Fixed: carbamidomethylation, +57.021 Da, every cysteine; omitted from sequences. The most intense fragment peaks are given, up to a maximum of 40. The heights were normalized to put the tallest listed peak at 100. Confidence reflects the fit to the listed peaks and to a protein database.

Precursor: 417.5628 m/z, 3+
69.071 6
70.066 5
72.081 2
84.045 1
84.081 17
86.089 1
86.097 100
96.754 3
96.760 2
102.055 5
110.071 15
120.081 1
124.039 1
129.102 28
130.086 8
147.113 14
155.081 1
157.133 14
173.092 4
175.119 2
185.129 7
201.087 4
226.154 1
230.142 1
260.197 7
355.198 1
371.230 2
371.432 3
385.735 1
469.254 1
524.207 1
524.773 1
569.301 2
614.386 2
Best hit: IAEGEHPKEIK
Assignment confidence: 99%
Alternatives: n/a
Modifications: none
Chemical formula: C55H91N15O18
Calculated monoisotopic mass: 1249.6667 Da
Error: -0.1 ppm
Intensity explained: 90%
Bonds covered: 6 of 10
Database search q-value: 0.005
Neutral mass: 1249.667 Da
Stretches of unproven order: G4-H6, P7-E9
Ions assigned:
69.071 6 none
70.066 5 imm. P
72.081 2 none
84.045 1 imm. E-H2O
84.081 17 imm. K-NH3
86.089 1 none
86.097 100 imm. L/I
96.754 3 none
96.760 2 none
102.055 5 imm. E
110.071 15 imm. H
120.081 1 none
124.039 1 none
129.102 28 y1-H2O
130.086 8 y1-NH3
147.113 14 y1
155.081 1 none
157.133 14 a2
173.092 4 int. AE-CO
175.119 2 none
185.129 7 b2
201.087 4 int. AE
226.154 1 int. PK
230.142 1 none
260.197 7 y2
355.198 1 int. PKE
371.230 2 y3-H2O
371.432 3 none
385.735 1 none
469.254 1 y8++
524.207 1 none
524.773 1 y9-H2O++
569.301 2 y10++
614.386 2 y5

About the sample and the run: The sample was prepared from Trichoplax sp. H2. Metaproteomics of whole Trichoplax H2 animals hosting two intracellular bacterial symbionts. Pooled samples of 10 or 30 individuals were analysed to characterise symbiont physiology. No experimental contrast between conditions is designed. Conditions of this sample: material: whole animals. Cleavage enzyme: trypsin. Tandem mass spectra were obtained on Q Exactive by means of HCD fragmentation.